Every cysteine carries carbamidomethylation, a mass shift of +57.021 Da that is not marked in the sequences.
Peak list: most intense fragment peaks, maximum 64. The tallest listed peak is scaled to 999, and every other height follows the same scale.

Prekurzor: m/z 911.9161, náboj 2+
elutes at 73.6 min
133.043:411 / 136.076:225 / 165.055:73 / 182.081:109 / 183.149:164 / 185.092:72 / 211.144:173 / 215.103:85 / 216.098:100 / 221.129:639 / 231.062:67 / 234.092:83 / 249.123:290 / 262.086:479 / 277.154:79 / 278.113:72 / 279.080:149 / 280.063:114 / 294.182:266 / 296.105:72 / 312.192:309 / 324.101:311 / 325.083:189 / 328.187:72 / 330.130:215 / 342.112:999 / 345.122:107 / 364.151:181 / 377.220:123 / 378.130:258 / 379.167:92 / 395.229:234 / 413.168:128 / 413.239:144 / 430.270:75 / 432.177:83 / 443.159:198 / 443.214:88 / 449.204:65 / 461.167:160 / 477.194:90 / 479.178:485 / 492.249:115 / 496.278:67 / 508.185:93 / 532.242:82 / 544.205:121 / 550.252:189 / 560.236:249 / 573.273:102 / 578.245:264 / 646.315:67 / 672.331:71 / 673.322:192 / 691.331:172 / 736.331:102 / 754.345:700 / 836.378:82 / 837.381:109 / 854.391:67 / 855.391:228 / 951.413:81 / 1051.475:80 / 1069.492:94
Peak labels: C(cam) immonium 133.043, Y immonium 136.076, y1+ 182.081, internal PL-CO 183.149, internal PL 211.144, internal DV 215.103, internal NT 216.098, a2+ 221.129, internal DD 231.062, internal TC-CO 234.092, b2+ 249.123, internal TC 262.086, internal LY 277.154, internal YN 278.113, internal TPL-H2O 294.182, internal TPL 312.192, y2-H2O+ 324.101, internal DVL 328.187, internal DDV 330.130, y2+ 342.112, b3+ 364.151, internal FDD 378.130, internal TPLT 413.239, y3+ 443.159, internal DDVL 443.214, b4-H2O+ 461.167, b4+ 479.178, internal LYNT 492.249, y4+ 544.205, a5+ 550.252, b5-H2O+ 560.236, internal PLTTC 573.273, b5+ 578.245, b6-H2O+ 673.322, b6+ 691.331, y6-H2O+ 736.331, y6+ 754.345, b7-H2O+ 836.378, y7-H2O+ 837.381, b7+ 854.391, y7+ 855.391, b8-NH3+ 951.413, b9-H2O+ 1051.475, b9+ 1069.492
Peptide: TFDDVLYNTPLTTCY (99%)
PTMs: only the fixed ones
Elemental formula: C82H119N17O28S
Calculated monoisotopic mass: 1821.8131 Da
Precursor error: +2.5 ppm
Explained intensity: 82%
Backbone bonds with an ion: 12 of 14
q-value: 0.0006
Neutral mass: 1821.818 Da
Peptide ends: one end was not made by the enzyme
Residues the ladder does not order: T1-F2, P10-L11

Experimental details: The proteins had been digested by trypsin. Precursor fragmentation: HCD.